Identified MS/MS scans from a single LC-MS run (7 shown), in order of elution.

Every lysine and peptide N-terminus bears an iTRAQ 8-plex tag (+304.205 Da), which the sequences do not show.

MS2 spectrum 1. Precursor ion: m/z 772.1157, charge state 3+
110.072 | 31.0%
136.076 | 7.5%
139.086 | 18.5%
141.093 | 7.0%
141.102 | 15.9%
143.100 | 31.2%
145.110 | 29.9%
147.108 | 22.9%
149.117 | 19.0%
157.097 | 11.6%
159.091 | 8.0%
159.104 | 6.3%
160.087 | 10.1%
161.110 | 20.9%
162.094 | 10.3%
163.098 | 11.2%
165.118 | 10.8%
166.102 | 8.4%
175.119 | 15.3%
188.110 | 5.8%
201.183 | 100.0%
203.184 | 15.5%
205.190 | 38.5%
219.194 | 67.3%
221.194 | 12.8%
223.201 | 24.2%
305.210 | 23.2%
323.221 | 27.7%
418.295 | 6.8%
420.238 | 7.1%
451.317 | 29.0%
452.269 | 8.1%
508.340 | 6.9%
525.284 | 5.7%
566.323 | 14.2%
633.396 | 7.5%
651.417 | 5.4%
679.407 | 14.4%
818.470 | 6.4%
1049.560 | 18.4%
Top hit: FNLPGKPPESMGK
Probability correct: 0.90
Fragment annotation:
110.072 | 31.0% = unassigned
136.076 | 7.5% = unassigned
139.086 | 18.5% = unassigned
141.093 | 7.0% = unassigned
141.102 | 15.9% = unassigned
143.100 | 31.2% = unassigned
145.110 | 29.9% = unassigned
147.108 | 22.9% = unassigned
149.117 | 19.0% = unassigned
157.097 | 11.6% = unassigned
159.091 | 8.0% = unassigned
159.104 | 6.3% = unassigned
160.087 | 10.1% = unassigned
161.110 | 20.9% = unassigned
162.094 | 10.3% = unassigned
163.098 | 11.2% = unassigned
165.118 | 10.8% = unassigned
166.102 | 8.4% = unassigned
175.119 | 15.3% = unassigned
188.110 | 5.8% = unassigned
201.183 | 100.0% = unassigned
203.184 | 15.5% = unassigned
205.190 | 38.5% = unassigned
219.194 | 67.3% = unassigned
221.194 | 12.8% = unassigned
223.201 | 24.2% = unassigned
305.210 | 23.2% = cleaved tag
323.221 | 27.7% = unassigned
418.295 | 6.8% = unassigned
420.238 | 7.1% = unassigned
451.317 | 29.0% = y1
452.269 | 8.1% = unassigned
508.340 | 6.9% = y2
525.284 | 5.7% = y7 2+
566.323 | 14.2% = b2
633.396 | 7.5% = b6 2+
651.417 | 5.4% = a3
679.407 | 14.4% = b3
818.470 | 6.4% = y10 2+
1049.560 | 18.4% = y7

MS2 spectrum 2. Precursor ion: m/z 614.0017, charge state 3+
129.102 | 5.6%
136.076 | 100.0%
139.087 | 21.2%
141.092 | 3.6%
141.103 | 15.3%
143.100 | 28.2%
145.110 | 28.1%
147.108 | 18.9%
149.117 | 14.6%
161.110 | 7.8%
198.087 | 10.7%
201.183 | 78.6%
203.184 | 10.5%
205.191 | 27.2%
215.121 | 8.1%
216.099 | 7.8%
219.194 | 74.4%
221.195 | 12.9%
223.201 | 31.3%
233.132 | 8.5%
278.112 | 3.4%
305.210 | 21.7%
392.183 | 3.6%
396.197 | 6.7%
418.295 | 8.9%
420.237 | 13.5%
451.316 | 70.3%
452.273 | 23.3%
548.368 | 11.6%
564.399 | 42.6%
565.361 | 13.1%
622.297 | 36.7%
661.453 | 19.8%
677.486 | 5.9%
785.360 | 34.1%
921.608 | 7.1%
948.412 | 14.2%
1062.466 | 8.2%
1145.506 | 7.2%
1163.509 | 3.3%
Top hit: DSDYYNTLLK
Probability correct: 0.99
Fragment annotation:
129.102 | 5.6% = unassigned
136.076 | 100.0% = Imm-Y
139.087 | 21.2% = unassigned
141.092 | 3.6% = unassigned
141.103 | 15.3% = unassigned
143.100 | 28.2% = unassigned
145.110 | 28.1% = unassigned
147.108 | 18.9% = unassigned
149.117 | 14.6% = unassigned
161.110 | 7.8% = unassigned
198.087 | 10.7% = unassigned
201.183 | 78.6% = unassigned
203.184 | 10.5% = unassigned
205.191 | 27.2% = unassigned
215.121 | 8.1% = unassigned
216.099 | 7.8% = unassigned
219.194 | 74.4% = unassigned
221.195 | 12.9% = unassigned
223.201 | 31.3% = unassigned
233.132 | 8.5% = unassigned
278.112 | 3.4% = unassigned
305.210 | 21.7% = cleaved tag
392.183 | 3.6% = unassigned
396.197 | 6.7% = unassigned
418.295 | 8.9% = unassigned
420.237 | 13.5% = b1
451.316 | 70.3% = y1
452.273 | 23.3% = unassigned
548.368 | 11.6% = unassigned
564.399 | 42.6% = y2
565.361 | 13.1% = unassigned
622.297 | 36.7% = b3
661.453 | 19.8% = unassigned
677.486 | 5.9% = y3
785.360 | 34.1% = b4
921.608 | 7.1% = unassigned
948.412 | 14.2% = b5
1062.466 | 8.2% = b6
1145.506 | 7.2% = b7-H2O
1163.509 | 3.3% = b7

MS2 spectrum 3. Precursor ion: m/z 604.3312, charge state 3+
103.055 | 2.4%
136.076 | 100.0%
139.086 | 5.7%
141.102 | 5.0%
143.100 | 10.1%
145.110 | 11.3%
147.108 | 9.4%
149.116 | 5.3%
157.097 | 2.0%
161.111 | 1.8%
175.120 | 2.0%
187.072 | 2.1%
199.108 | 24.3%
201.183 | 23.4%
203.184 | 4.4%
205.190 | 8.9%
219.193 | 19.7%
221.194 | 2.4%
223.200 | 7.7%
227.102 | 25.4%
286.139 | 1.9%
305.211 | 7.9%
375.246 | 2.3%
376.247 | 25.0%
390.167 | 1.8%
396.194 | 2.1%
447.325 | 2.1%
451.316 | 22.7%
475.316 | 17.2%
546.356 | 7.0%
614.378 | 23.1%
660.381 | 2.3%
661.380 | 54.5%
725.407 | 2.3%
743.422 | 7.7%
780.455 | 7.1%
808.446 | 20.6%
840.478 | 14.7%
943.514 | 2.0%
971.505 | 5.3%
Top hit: AVADFYPEYK
Probability correct: 0.99
Fragment annotation:
103.055 | 2.4% = unassigned
136.076 | 100.0% = Imm-Y
139.086 | 5.7% = unassigned
141.102 | 5.0% = unassigned
143.100 | 10.1% = unassigned
145.110 | 11.3% = unassigned
147.108 | 9.4% = unassigned
149.116 | 5.3% = unassigned
157.097 | 2.0% = unassigned
161.111 | 1.8% = unassigned
175.120 | 2.0% = unassigned
187.072 | 2.1% = internal AD
199.108 | 24.3% = internal PE-CO
201.183 | 23.4% = unassigned
203.184 | 4.4% = unassigned
205.190 | 8.9% = unassigned
219.193 | 19.7% = unassigned
221.194 | 2.4% = unassigned
223.200 | 7.7% = unassigned
227.102 | 25.4% = internal PE
286.139 | 1.9% = internal VAD
305.211 | 7.9% = cleaved tag
375.246 | 2.3% = unassigned
376.247 | 25.0% = b1
390.167 | 1.8% = internal YPE
396.194 | 2.1% = unassigned
447.325 | 2.1% = a2
451.316 | 22.7% = y1
475.316 | 17.2% = b2
546.356 | 7.0% = b3
614.378 | 23.1% = y2
660.381 | 2.3% = unassigned
661.380 | 54.5% = b4
725.407 | 2.3% = y3-H2O
743.422 | 7.7% = y3
780.455 | 7.1% = a5
808.446 | 20.6% = b5
840.478 | 14.7% = y4
943.514 | 2.0% = a6
971.505 | 5.3% = b6

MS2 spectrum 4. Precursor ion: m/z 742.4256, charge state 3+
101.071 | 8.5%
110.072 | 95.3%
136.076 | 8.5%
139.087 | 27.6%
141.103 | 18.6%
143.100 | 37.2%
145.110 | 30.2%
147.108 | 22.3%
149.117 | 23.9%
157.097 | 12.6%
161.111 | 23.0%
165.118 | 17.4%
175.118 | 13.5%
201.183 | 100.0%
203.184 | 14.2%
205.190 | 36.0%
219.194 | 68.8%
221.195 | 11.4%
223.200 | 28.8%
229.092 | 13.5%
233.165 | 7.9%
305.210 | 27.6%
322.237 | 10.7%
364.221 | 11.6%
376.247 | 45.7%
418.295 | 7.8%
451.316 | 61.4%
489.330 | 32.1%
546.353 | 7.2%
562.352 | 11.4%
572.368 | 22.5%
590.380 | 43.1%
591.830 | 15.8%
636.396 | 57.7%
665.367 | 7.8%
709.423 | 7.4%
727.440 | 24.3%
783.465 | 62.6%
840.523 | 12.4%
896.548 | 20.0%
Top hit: AITHLNNNFLFGQK
Probability correct: 0.99
Fragment annotation:
101.071 | 8.5% = Imm-Q
110.072 | 95.3% = Imm-H
136.076 | 8.5% = unassigned
139.087 | 27.6% = unassigned
141.103 | 18.6% = unassigned
143.100 | 37.2% = unassigned
145.110 | 30.2% = unassigned
147.108 | 22.3% = unassigned
149.117 | 23.9% = unassigned
157.097 | 12.6% = unassigned
161.111 | 23.0% = unassigned
165.118 | 17.4% = unassigned
175.118 | 13.5% = unassigned
201.183 | 100.0% = unassigned
203.184 | 14.2% = unassigned
205.190 | 36.0% = unassigned
219.194 | 68.8% = unassigned
221.195 | 11.4% = unassigned
223.200 | 28.8% = unassigned
229.092 | 13.5% = internal NN
233.165 | 7.9% = unassigned
305.210 | 27.6% = cleaved tag
322.237 | 10.7% = unassigned
364.221 | 11.6% = b4 2+
376.247 | 45.7% = b1
418.295 | 7.8% = unassigned
451.316 | 61.4% = y1
489.330 | 32.1% = b2
546.353 | 7.2% = unassigned
562.352 | 11.4% = y2-NH3
572.368 | 22.5% = b3-H2O
590.380 | 43.1% = b3
591.830 | 15.8% = b8 2+
636.396 | 57.7% = y3
665.367 | 7.8% = b9 2+
709.423 | 7.4% = b4-H2O
727.440 | 24.3% = b4
783.465 | 62.6% = y4
840.523 | 12.4% = b5
896.548 | 20.0% = y5

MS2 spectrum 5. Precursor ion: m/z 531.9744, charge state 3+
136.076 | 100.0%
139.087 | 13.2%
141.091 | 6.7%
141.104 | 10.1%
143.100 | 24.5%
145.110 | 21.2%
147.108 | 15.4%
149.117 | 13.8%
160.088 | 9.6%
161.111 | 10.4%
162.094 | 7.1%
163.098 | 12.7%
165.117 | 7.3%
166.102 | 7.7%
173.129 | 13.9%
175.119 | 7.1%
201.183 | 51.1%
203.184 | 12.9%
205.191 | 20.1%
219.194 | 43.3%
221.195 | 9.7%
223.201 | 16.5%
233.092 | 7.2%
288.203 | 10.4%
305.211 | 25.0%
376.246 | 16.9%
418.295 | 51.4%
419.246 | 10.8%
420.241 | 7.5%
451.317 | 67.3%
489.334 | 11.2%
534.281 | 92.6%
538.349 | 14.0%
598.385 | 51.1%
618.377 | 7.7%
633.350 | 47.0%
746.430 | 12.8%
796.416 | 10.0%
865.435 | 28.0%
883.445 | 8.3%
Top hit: ALEQYFSK
Probability correct: 0.99
Fragment annotation:
136.076 | 100.0% = Imm-Y
139.087 | 13.2% = unassigned
141.091 | 6.7% = unassigned
141.104 | 10.1% = unassigned
143.100 | 24.5% = unassigned
145.110 | 21.2% = unassigned
147.108 | 15.4% = unassigned
149.117 | 13.8% = unassigned
160.088 | 9.6% = unassigned
161.111 | 10.4% = unassigned
162.094 | 7.1% = unassigned
163.098 | 12.7% = unassigned
165.117 | 7.3% = unassigned
166.102 | 7.7% = unassigned
173.129 | 13.9% = unassigned
175.119 | 7.1% = unassigned
201.183 | 51.1% = unassigned
203.184 | 12.9% = unassigned
205.191 | 20.1% = unassigned
219.194 | 43.3% = unassigned
221.195 | 9.7% = unassigned
223.201 | 16.5% = unassigned
233.092 | 7.2% = unassigned
288.203 | 10.4% = unassigned
305.211 | 25.0% = cleaved tag
376.246 | 16.9% = b1
418.295 | 51.4% = unassigned
419.246 | 10.8% = unassigned
420.241 | 7.5% = unassigned
451.317 | 67.3% = y1
489.334 | 11.2% = b2
534.281 | 92.6% = unassigned
538.349 | 14.0% = y2
598.385 | 51.1% = unassigned
618.377 | 7.7% = b3
633.350 | 47.0% = unassigned
746.430 | 12.8% = b4
796.416 | 10.0% = unassigned
865.435 | 28.0% = unassigned
883.445 | 8.3% = unassigned

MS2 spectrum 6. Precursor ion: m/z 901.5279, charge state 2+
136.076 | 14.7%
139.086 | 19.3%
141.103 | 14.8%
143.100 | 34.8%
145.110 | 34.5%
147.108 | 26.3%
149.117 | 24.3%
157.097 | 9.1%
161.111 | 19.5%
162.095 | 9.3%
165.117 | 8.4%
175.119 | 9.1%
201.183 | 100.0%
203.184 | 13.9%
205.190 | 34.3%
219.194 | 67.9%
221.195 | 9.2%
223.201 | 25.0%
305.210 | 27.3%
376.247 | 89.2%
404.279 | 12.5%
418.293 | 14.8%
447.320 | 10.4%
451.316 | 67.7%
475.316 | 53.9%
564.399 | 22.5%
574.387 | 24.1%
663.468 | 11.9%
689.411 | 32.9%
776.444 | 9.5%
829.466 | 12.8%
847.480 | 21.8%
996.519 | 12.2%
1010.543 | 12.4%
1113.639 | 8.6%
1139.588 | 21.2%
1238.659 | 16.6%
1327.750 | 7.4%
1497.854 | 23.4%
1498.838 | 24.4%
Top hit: AVVDSAYEVIK
Probability correct: 0.99
Fragment annotation:
136.076 | 14.7% = Imm-Y
139.086 | 19.3% = unassigned
141.103 | 14.8% = unassigned
143.100 | 34.8% = unassigned
145.110 | 34.5% = unassigned
147.108 | 26.3% = unassigned
149.117 | 24.3% = unassigned
157.097 | 9.1% = unassigned
161.111 | 19.5% = unassigned
162.095 | 9.3% = unassigned
165.117 | 8.4% = unassigned
175.119 | 9.1% = unassigned
201.183 | 100.0% = unassigned
203.184 | 13.9% = unassigned
205.190 | 34.3% = unassigned
219.194 | 67.9% = unassigned
221.195 | 9.2% = unassigned
223.201 | 25.0% = unassigned
305.210 | 27.3% = cleaved tag
376.247 | 89.2% = b1
404.279 | 12.5% = unassigned
418.293 | 14.8% = unassigned
447.320 | 10.4% = a2
451.316 | 67.7% = y1
475.316 | 53.9% = b2
564.399 | 22.5% = y2
574.387 | 24.1% = b3
663.468 | 11.9% = y3
689.411 | 32.9% = b4
776.444 | 9.5% = b5
829.466 | 12.8% = b6-H2O
847.480 | 21.8% = b6
996.519 | 12.2% = unassigned
1010.543 | 12.4% = b7
1113.639 | 8.6% = y7
1139.588 | 21.2% = b8
1238.659 | 16.6% = b9
1327.750 | 7.4% = y9
1497.854 | 23.4% = unassigned
1498.838 | 24.4% = unassigned

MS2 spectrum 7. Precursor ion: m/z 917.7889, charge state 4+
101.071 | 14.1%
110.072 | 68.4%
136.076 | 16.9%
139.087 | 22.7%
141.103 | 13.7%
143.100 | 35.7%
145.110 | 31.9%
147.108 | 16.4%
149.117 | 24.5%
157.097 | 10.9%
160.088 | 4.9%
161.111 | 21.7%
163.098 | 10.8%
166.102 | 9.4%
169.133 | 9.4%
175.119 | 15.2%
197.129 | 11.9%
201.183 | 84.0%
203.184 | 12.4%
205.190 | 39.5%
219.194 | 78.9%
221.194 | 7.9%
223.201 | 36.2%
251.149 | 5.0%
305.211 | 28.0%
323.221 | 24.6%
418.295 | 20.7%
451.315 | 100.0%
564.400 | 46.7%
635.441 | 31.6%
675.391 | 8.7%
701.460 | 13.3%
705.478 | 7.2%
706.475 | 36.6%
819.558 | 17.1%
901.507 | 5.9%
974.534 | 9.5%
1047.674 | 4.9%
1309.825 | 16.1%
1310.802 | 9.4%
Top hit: ITKFENAFLQHVLSQQQDLLAAIK
Probability correct: 0.90
Fragment annotation:
101.071 | 14.1% = Imm-Q
110.072 | 68.4% = Imm-H
136.076 | 16.9% = unassigned
139.087 | 22.7% = unassigned
141.103 | 13.7% = unassigned
143.100 | 35.7% = unassigned
145.110 | 31.9% = unassigned
147.108 | 16.4% = unassigned
149.117 | 24.5% = unassigned
157.097 | 10.9% = unassigned
160.088 | 4.9% = unassigned
161.111 | 21.7% = unassigned
163.098 | 10.8% = unassigned
166.102 | 9.4% = unassigned
169.133 | 9.4% = unassigned
175.119 | 15.2% = unassigned
197.129 | 11.9% = unassigned
201.183 | 84.0% = unassigned
203.184 | 12.4% = unassigned
205.190 | 39.5% = unassigned
219.194 | 78.9% = unassigned
221.194 | 7.9% = unassigned
223.201 | 36.2% = unassigned
251.149 | 5.0% = unassigned
305.211 | 28.0% = cleaved tag
323.221 | 24.6% = unassigned
418.295 | 20.7% = b1
451.315 | 100.0% = y1
564.400 | 46.7% = y2
635.441 | 31.6% = y3
675.391 | 8.7% = unassigned
701.460 | 13.3% = unassigned
705.478 | 7.2% = unassigned
706.475 | 36.6% = y4
819.558 | 17.1% = y5
901.507 | 5.9% = unassigned
974.534 | 9.5% = unassigned
1047.674 | 4.9% = y7
1309.825 | 16.1% = unassigned
1310.802 | 9.4% = unassigned

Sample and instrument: The material is from Acanthochromis polyacanthus. Experimental condition: material: whole brain; time: juvenile, 5 weeks old; extract: protein, tryptic peptides, SCX fractionated; mixed channels: control and elevated CO2 (short-term, long-term, inter-generational) for sensitive and tolerant parental phenotypes. Digestion of the proteins employed trypsin. Acquired on Q Exactive HF.